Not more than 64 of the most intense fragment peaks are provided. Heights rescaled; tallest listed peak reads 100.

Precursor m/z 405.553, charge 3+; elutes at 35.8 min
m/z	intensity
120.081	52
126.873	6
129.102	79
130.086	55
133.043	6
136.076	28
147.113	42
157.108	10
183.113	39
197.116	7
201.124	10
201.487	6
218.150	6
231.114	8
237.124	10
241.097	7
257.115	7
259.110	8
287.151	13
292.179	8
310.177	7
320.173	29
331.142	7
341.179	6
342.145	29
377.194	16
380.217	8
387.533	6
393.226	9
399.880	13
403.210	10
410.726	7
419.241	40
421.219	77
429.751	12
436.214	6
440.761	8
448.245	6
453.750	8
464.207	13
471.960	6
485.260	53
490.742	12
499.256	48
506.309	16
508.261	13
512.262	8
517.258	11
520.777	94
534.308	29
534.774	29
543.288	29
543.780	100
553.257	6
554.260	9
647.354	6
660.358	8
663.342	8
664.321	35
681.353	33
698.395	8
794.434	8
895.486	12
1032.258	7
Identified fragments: 147.113 y1 +K, 218.150 y2 +A, 681.353 y5 +FRC[Carbamidomethyl], 341.179 y5(2+), 794.434 y6 +I, 895.486 y7 +T, 448.245 y7(2+), 320.173 b2 +RY, 421.219 b3 +T, 534.308 b4 +I, 419.241 b6(2+) +FR, 499.256 b7(2+) +C[Carbamidomethyl], 534.774 b8(2+) +A, 129.102 y1-H2O, 130.086 y1-NH3, 201.124 y2-NH3, 517.258 y4-NH3, 664.321 y5-NH3, 520.777 y8-H2O(2+), 403.210 b3-H2O, 410.726 b6-NH3(2+), 490.742 b7-NH3(2+), 292.179 a2, 393.226 a3, 506.309 a4, 399.880 prec-NH3(3+), 464.207 internal FRC[Carbamidomethyl], 120.081 immonium F, 133.043 immonium C(cam), 136.076 immonium Y
Likeliest peptide: RYTIFRC[Carbamidomethyl]AK
Est. probability: 99%
Modifications: carbamidomethylation on C7 | Theoretical neutral mass: 1213.6390 Da | Share of listed intensity explained: 63% | Cleavages seen: 6 of 8 | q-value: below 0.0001 | Taxon: Trichoplusia ni

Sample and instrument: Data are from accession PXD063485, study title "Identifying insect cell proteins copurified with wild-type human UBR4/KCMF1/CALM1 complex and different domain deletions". Derived from Trichoplusia ni. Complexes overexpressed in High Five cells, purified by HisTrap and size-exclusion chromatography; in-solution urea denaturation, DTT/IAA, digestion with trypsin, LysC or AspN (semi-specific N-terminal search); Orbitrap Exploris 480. Conditions of this sample: strain: High Five cells; material: purified recombinant human UBR4/KCMF1/CALM1 complex with copurified insect proteins; extract: HisTrap affinity and size-exclusion purification. The protease used was trypsin. Which instrument and fragmentation? Orbitrap Exploris 480 and HCD.